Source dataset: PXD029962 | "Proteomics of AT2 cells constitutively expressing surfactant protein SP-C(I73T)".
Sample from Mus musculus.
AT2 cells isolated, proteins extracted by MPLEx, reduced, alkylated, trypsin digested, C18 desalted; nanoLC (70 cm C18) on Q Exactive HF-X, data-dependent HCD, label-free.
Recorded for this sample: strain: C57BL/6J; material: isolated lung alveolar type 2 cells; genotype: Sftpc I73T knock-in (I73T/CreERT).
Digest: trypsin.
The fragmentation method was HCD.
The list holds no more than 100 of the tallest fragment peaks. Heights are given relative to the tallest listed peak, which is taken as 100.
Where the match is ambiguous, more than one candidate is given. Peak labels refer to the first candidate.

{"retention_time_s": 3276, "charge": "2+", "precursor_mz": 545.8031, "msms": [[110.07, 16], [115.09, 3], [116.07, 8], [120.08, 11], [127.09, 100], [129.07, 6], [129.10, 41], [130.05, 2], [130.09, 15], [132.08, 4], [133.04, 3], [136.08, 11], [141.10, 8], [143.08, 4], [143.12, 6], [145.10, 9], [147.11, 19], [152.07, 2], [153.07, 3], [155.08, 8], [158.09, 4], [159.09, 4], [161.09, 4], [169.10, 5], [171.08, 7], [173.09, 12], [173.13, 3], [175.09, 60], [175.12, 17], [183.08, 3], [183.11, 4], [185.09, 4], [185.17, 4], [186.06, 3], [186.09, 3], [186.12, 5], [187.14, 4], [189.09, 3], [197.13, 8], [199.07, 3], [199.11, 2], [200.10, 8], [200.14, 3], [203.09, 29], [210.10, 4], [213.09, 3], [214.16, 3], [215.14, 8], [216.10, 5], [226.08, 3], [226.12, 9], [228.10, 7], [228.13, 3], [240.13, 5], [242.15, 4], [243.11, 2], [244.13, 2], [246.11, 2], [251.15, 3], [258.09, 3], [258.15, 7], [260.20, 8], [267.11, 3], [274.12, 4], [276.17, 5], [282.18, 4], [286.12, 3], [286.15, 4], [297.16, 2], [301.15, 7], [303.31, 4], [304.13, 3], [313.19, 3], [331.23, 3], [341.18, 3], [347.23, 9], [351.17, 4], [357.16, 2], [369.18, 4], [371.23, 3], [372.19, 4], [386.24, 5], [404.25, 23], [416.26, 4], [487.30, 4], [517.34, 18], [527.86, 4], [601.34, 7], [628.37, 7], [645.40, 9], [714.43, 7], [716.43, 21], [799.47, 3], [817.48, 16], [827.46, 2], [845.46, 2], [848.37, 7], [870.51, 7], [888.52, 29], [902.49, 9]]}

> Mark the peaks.
175.09	a(2)
129.10	y(1)-H2O
888.52	y(9)
203.09	b(2)
404.25	y(4)
716.43	y(7)
147.11	y(1)
517.34	y(5)
817.48	y(8)
130.09	y(1)-NH3
226.12	int. ATA-H2O
645.40	y(6)
347.23	y(3)
260.20	y(2)
628.37	y(6)-NH3
258.15	int. LGS
301.15	int. TAQ
870.51	y(9)-H2O
386.24	y(4)-H2O
240.13	int. LGS-H2O
274.12	b(3)
372.19	int. ATAQ
371.23	int. LGSL
286.12	int. MAT-H2O
304.13	int. MAT
799.47	y(8)-H2O
313.19	int. AQL
357.16	b(4)-H2O
244.13	int. ATA

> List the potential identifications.
AMATAQLGSLK
Match probability: 0.99

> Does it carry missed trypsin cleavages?
Missed sites: 0.

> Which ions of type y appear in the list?
y1, y2, y3, y4, y5, y6, y7, y8 and y9.

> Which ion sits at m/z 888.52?
The peak at m/z 888.52 is assigned to y(9), which represents the last 9 residues (ATAQLGSLK), charge 1+.